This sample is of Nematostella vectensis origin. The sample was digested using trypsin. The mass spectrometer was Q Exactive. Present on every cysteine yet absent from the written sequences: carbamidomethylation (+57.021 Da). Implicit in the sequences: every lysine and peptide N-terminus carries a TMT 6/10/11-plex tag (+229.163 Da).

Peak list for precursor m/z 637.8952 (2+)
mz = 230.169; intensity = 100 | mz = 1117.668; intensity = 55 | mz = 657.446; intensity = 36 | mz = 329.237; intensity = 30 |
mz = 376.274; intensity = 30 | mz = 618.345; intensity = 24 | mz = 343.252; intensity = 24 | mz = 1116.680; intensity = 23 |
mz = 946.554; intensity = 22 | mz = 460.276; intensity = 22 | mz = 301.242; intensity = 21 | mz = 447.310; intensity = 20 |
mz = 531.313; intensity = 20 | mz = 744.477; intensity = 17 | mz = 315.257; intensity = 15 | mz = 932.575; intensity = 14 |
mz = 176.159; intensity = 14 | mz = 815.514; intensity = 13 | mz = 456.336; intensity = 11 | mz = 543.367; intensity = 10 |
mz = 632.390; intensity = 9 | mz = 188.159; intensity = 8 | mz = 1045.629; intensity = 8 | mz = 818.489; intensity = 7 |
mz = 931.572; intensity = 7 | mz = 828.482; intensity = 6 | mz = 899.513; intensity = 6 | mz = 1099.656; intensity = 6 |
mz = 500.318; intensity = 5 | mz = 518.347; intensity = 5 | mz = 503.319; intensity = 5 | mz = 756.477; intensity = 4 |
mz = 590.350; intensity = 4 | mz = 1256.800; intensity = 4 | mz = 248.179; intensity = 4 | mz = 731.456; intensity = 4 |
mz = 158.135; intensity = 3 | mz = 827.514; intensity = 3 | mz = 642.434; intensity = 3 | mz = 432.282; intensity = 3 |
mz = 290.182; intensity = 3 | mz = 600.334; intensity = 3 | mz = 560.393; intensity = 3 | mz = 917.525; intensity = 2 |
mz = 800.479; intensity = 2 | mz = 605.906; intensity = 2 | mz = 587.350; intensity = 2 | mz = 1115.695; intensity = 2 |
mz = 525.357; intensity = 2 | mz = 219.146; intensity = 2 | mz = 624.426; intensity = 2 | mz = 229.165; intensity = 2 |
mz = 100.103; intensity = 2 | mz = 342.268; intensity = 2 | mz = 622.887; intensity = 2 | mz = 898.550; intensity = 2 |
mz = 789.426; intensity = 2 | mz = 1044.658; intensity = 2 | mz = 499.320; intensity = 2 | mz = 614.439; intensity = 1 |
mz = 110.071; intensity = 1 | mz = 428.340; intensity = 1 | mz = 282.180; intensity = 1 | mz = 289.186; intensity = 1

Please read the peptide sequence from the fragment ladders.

Precursor neutral mass is 1273.776 Da (m/z 637.8952, charge state 2+).

We read the y series from the C-terminus, starting from water plus a proton (19.018):
y1 376.274: +357.256 = K(+229.16)
y2 447.310: +71.036 = A
y3 560.393: +113.083 = L/I
y4 657.446: +97.053 = P
y5 744.477: +87.031 = S
y6 815.514: +71.037 = A
y7 946.554: +131.040 = M
MH+ - last y ion: 328.23 = V with the terminal +229.16

b ions: N-terminus first, starting mass one proton (1.007):
b1 329.237: +328.230 = V with the terminal +229.16
b2 460.276: +131.039 = M
b3 531.313: +71.037 = A
b4 618.345: +87.032 = S
b6 828.482: +210.137 = perhaps L/I + P (order unknown)
b7 899.513: +71.031 = A
Subtracting water and the last b ion from MH+: 357.26 = K(+229.16)

Sequence matched: VMASPLAK (theoretical mass 1273.783 Da). Note that the steps do not separate L from I.

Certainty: very strong
Matched peaks: 230.17 tag ion, 657.45 y4, 329.24 b1, 376.27 y1, 618.35 b4, 946.55 y7, 460.28 b2, 301.24 a1, 447.31 y2, 531.31 b3, 744.48 y5, 815.51 y6, 543.37 y3-NH3, 828.48 b6, 899.51 b7, 503.32 a3, 590.35 a4, 432.28 a2, 600.33 b4-H2O, 560.39 y3, 282.18 int(PLA)